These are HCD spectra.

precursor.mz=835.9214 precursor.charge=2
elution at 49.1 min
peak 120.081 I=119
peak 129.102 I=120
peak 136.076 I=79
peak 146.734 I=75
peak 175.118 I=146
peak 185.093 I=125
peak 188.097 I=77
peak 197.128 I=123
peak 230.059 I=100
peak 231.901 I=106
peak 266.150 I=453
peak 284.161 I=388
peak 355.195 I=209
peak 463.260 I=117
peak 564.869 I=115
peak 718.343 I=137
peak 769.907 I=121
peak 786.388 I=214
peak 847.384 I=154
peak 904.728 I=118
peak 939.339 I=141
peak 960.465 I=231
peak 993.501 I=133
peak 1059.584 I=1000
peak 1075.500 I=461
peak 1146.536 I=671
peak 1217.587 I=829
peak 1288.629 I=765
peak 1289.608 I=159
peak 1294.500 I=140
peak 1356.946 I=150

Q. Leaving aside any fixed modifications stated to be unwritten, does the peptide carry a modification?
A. No, none to report.

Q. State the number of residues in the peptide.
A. It has 17 residues.

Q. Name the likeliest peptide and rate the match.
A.
#1 VPSVAAADLEEGAGQTR, probability 99%

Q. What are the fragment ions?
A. 175.118 y1; 718.343 y7; 847.384 y8; 960.465 y9; 1075.500 y10; 1146.536 y11; 1217.587 y12; 1288.629 y13; 786.388 y16 2+; 197.128 b2; 284.161 b3; 266.150 b3-H2O; 185.093 internal PS; 355.195 internal PSVA

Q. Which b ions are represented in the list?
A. b2 and b3.

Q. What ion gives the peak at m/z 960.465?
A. The peak at m/z 960.465 is assigned to y9, which represents the last 9 residues (LEEGAGQTR), charge 1+.

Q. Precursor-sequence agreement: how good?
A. The deviation from the calculated m/z of 835.9208 is +0.7 ppm.

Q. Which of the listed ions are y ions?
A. y1, y7, y8, y9, y10, y11, y12, y13 and y16.